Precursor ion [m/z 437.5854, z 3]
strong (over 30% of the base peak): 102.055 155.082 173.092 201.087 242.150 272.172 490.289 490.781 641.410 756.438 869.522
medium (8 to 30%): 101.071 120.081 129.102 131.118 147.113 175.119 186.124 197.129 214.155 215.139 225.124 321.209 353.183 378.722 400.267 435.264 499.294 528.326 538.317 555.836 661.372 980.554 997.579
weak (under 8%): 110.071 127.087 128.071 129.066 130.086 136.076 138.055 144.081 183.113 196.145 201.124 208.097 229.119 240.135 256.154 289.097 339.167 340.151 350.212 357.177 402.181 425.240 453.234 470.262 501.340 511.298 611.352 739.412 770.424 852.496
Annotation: 101.071 (immonium Q), 102.055 (immonium E), 173.092 (a(2)+), 175.119 (y(1)+), 201.087 (b(2)+), 201.124 (internal LD-CO), 214.155 (internal LQ-CO), 229.119 (internal LD), 242.150 (internal LQ), 256.154 (y(4)-NH3++), 272.172 (y(2)+), 321.209 (y(5)++), 357.177 (internal QLD), 378.722 (y(6)++), 400.267 (y(3)+), 435.264 (y(7)++), 470.262 (internal LQLD), 490.289 (y(8)-H2O++), 490.781 (y(8)-NH3++), 499.294 (y(8)++), 511.298 (y(4)-NH3+), 528.326 (y(4)+), 555.836 (y(9)++), 611.352 (y(10)-H2O++), 641.410 (y(5)+), 739.412 (y(6)-NH3+), 756.438 (y(6)+), 852.496 (y(7)-NH3+), 869.522 (y(7)+), 980.554 (y(8)-NH3+), 997.579 (y(8)+)
Likeliest peptide: AELQLDLQKPR
P(correct): 0.99
Other candidates: none
Chemical formula: C57H99N17O18; Error: -0.8 ppm; Matched intensity: 74%; Cleavages seen: 9 of 10; Residues the ladder does not order: A1-E2

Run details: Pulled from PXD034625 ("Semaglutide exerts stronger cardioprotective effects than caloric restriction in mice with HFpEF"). The sample is from Mus musculus. Aged female mice were fed a high-fat diet with angiotensin II infusion to model HFpEF, then treated with semaglutide, vehicle or pair feeding, and compared with chow controls. Left ventricle and plasma proteomes were measured. The sample: material: blood plasma. Proteolytic enzyme: trypsin. MS/MS fragmentation: HCD.